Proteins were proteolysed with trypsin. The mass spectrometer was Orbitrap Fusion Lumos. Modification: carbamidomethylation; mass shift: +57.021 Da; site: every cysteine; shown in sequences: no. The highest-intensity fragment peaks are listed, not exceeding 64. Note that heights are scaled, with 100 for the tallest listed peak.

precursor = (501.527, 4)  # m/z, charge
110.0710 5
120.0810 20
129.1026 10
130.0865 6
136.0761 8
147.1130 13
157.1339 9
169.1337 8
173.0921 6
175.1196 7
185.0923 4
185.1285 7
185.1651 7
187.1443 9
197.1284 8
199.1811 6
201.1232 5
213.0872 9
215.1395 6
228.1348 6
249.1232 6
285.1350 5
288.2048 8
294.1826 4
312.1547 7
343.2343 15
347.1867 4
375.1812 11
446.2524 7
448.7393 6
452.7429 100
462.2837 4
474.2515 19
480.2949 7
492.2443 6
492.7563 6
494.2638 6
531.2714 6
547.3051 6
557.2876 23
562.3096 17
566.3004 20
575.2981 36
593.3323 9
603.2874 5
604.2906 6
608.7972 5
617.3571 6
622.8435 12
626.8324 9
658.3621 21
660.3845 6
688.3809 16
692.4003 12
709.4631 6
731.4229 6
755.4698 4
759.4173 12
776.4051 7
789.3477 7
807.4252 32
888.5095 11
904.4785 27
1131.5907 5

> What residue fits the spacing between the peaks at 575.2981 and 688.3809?
gap=113.0828; residue=leucine or isoleucine (L/I); residue mass=113.0841

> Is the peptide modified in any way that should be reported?
No, none to report.

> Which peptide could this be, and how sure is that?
{"RSMVTIALNEGTLHHPVK": "99%"}

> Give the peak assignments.
110.0710 imm H | 129.1026 y1-H2O | 130.0865 y1-NH3 | 147.1130 y1 | 343.2343 y3 | 347.1867 a3 | 375.1812 b3 | 446.2524 a4 | 462.2837 y4-H2O | 474.2515 b4 | 480.2949 y4 | 547.3051 a5 | 557.2876 b5-H2O | 566.3004 y10^2 | 575.2981 b5 | 617.3571 y5 | 622.8435 y11^2 | 658.3621 y12^2 | 660.3845 a6 | 688.3809 b6 | 731.4229 a7 | 759.4173 b7 | 888.5095 y8 | 1131.5907 y10

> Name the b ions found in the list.
b3, b4, b5, b6 and b7.

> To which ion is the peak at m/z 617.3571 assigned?
m/z 617.3571, ion y5, the last 5 residues (HHPVK), charge 1+.

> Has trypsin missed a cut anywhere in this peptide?
Yes; the enzyme missed 1, after R1.

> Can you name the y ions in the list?
y1, y3, y4, y5, y8, y10, y11 and y12.